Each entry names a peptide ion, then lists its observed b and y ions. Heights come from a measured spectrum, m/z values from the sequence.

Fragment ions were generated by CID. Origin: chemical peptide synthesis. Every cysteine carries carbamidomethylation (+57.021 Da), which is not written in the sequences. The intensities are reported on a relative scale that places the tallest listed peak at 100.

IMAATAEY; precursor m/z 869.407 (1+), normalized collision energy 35
{311.124, 2} <y2+>
{316.169, 2} <b3+>
{382.161, 1} <y3+>
{387.206, 3} <b4+>
{483.209, 10} <y4+>
{488.254, 9} <b5+>
{554.246, 8} <y5+>
{559.291, 38} <b6+>
{625.283, 15} <y6+>
{688.333, 100} <b7+>
{756.323, 2} <y7+>

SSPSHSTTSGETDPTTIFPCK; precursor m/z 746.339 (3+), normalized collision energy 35
{276.136, 2} <y4++>
{307.143, 4} <y2+>
{404.196, 51} <y3+>
{482.252, 45} <y8++>
{496.215, 2} <b5+>
{529.723, 20} <b11++>
{539.766, 6} <y9++>
{551.265, 70} <y4+>
{580.247, 17} <b12++>
{583.247, 2} <b6+>
{590.289, 6} <y10++>
{637.760, 100} <b13++>
{654.811, 5} <y11++>
{664.349, 14} <y5+>
{683.321, 9} <y12++>
{684.295, 4} <b7+>
{686.287, 7} <b14++>
{726.837, 6} <y13++>
{736.810, 21} <b15++>
{765.396, 13} <y6+>
{777.361, 3} <y14++>
{785.342, 4} <b8+>
{787.334, 9} <b16++>
{843.876, 71} <b17++>
{866.444, 9} <y7+>
{871.401, 3} <y16++>
{872.374, 6} <b9+>
{917.411, 96} <b18++>
{929.396, 2} <b10+>
{939.931, 3} <y17++>
{963.497, 56} <y8+>
{965.937, 14} <b19++>
{983.447, 3} <y18++>
{1031.973, 5} <y19++>
{1045.952, 12} <b20++>
{1058.438, 8} <b11+>
{1075.489, 1} <y20++>
{1078.524, 16} <y9+>
{1159.486, 6} <b12+>
{1179.571, 9} <y10+>
{1274.513, 20} <b13+>

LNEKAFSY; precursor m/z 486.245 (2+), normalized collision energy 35
{182.081, 63} <y1+>
{228.134, 42} <b2+>
{269.113, 60} <y2+>
{357.177, 19} <b3+>
{372.682, 3} <y6++>
{395.708, 13} <b7++>
{416.182, 11} <y3+>
{429.703, 9} <y7++>
{556.309, 10} <b5+>
{615.314, 32} <y5+>
{703.377, 53} <b6+>
{744.356, 100} <y6+>
{790.409, 71} <b7+>
{858.399, 27} <y7+>

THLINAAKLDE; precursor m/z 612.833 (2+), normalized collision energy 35
{239.114, 37} <b2+>
{263.087, 5} <y2+>
{288.155, 2} <y5++>
{352.198, 53} <b3+>
{376.171, 9} <y3+>
{425.251, 4} <b8++>
{437.237, 4} <y8++>
{465.282, 21} <b4+>
{481.793, 18} <b9++>
{504.266, 14} <y4+>
{539.306, 100} <b10++>
{562.309, 22} <y10++>
{575.304, 15} <y5+>
{579.325, 13} <b5+>
{646.341, 13} <y6+>
{650.362, 9} <b6+>
{721.399, 22} <b7+>
{760.384, 36} <y7+>
{849.494, 21} <b8+>
{873.468, 60} <y8+>
{962.578, 7} <b9+>
{986.552, 76} <y9+>
{1077.605, 5} <b10+>

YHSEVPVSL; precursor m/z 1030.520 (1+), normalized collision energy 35
{301.130, 5} <b2+>
{318.202, 2} <y3+>
{388.162, 1} <b3+>
{415.255, 10} <y4+>
{514.324, 3} <y5+>
{517.204, 9} <b4+>
{616.273, 100} <b5+>
{713.325, 4} <b6+>
{730.398, 3} <y7+>
{812.394, 21} <b7+>
{867.457, 1} <y8+>
{899.426, 20} <b8+>

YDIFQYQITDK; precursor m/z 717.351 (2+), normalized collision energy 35
{262.140, 11} <y2+>
{279.098, 17} <b2+>
{363.187, 28} <y3+>
{392.182, 24} <b3+>
{448.230, 2} <y7++>
{476.271, 28} <y4+>
{521.764, 4} <y8++>
{539.250, 17} <b4+>
{578.306, 39} <y9++>
{604.330, 59} <y5+>
{635.819, 20} <y10++>
{667.309, 52} <b5+>
{767.393, 91} <y6+>
{830.372, 39} <b6+>
{895.452, 83} <y7+>
{958.430, 17} <b7+>
{1042.520, 100} <y8+>
{1071.515, 33} <b8+>
{1155.604, 33} <y9+>
{1172.562, 11} <b9+>
{1270.631, 7} <y10+>
{1287.589, 7} <b10+>

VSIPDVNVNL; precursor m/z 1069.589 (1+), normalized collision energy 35
{459.256, 2} <y4+>
{512.271, 1} <b5+>
{558.325, 2} <y5+>
{611.340, 5} <b6+>
{725.383, 5} <b7+>
{770.404, 100} <y7+>
{824.451, 17} <b8+>
{883.488, 18} <y8+>
{938.494, 9} <b9+>

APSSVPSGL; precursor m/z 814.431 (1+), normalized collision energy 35
{256.129, 3} <b3+>
{276.155, 3} <y3+>
{343.161, 3} <b4+>
{373.208, 100} <y4+>
{442.230, 59} <b5+>
{472.277, 6} <y5+>
{539.282, 2} <b6+>
{559.309, 2} <y6+>
{626.314, 4} <b7+>
{646.341, 2} <y7+>
{683.336, 6} <b8+>
{743.393, 3} <y8+>

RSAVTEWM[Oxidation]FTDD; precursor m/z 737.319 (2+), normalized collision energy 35
{244.140, 2} <b2+>
{249.072, 12} <y2+>
{315.178, 4} <b3+>
{350.119, 14} <y3+>
{414.246, 39} <b4+>
{489.229, 5} <b8++>
{497.188, 39} <y4+>
{515.294, 19} <b5+>
{562.763, 19} <b9++>
{613.287, 47} <b10++>
{644.223, 93} <y5+>
{670.801, 96} <b11++>
{830.416, 100} <b7+>
{959.345, 11} <y7+>
{977.451, 90} <b8+>
{1060.393, 35} <y8+>
{1124.519, 53} <b9+>
{1159.461, 3} <y9+>
{1225.567, 24} <b10+>
{1230.498, 1} <y10+>

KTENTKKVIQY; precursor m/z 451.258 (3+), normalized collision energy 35
{182.081, 31} <y1+>
{230.150, 1} <b2+>
{310.140, 5} <y2+>
{351.693, 3} <b6++>
{359.193, 1} <b3+>
{389.745, 2} <y6++>
{415.740, 6} <b7++>
{423.224, 4} <y3+>
{440.269, 100} <y7++>
{465.274, 5} <b8++>
{473.235, 25} <b4+>
{497.290, 5} <y8++>
{522.292, 24} <y4+>
{561.811, 4} <y9++>
{574.283, 4} <b5+>
{585.846, 99} <b10++>
{612.335, 23} <y10++>
{650.387, 4} <y5+>
{702.378, 4} <b6+>
{929.541, 2} <b8+>